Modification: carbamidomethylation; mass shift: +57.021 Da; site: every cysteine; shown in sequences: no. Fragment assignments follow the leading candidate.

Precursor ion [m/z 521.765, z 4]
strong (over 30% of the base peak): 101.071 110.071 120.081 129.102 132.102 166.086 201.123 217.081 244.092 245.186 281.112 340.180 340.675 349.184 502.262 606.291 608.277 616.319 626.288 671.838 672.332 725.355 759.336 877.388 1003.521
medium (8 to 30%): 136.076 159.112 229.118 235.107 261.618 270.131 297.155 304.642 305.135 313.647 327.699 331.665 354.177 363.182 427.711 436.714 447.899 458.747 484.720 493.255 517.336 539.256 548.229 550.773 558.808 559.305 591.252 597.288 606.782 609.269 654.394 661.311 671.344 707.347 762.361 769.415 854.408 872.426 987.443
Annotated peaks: 132.102 y1, 245.186 y2, 517.336 y5, 654.394 y6, 327.699 y6++, 769.415 y7, 458.747 y8++, 1003.521 y9, 502.262 y9++, 558.808 y10++, 616.319 y11++, 539.256 b5, 270.131 b5++, 626.288 b6, 313.647 b6++, 725.355 b7, 363.182 b7++, 484.720 b9++, 493.255 y9-H2O++, 671.344 y12-H2O++, 671.838 y12-NH3++, 872.426 y16-H2O++, 261.618 b5-NH3++, 608.277 b6-H2O, 609.269 b6-NH3, 304.642 b6-H2O++, 305.135 b6-NH3++, 707.347 b7-H2O, 354.177 b7-H2O++, 201.123 internal IS, 217.081 internal TD, 229.118 internal DI, 235.107 internal SF, 244.092 internal QD, 101.071 Q immonium, 110.071 H immonium, 120.081 F immonium, 559.305 y10++ M+1
Candidate: KGHTDSVQDISFDHSGKLL
Probability correct: 0.99
Alternatives: none close
Mods: none; Calculated monoisotopic mass: 2083.0334 Da; Bond coverage: 12 of 18; Organism: Homo sapiens; Observed mass: 2083.031 Da; Order not shown by the fragments: K1-D5, S15-K17
Looks chimeric with: KCMQLTDF/2 at m/z 521.74, with 166.086 y1, 281.112 y2, 548.229 b4, 661.311 b5, 762.361 b6, 877.388 b7

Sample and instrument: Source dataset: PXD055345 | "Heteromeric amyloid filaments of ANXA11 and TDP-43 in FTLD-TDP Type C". The sample analysed here came from Homo sapiens. Sample conditions: material: prefrontal cortex, sarkosyl-insoluble filament extract; clinical group: FTLD-TDP type C; extract: sarkosyl-insoluble, chymotrypsin digest; fraction: 4. Proteins were proteolysed with chymotrypsin. Spectra were recorded on Q Exactive Plus using HCD fragmentation.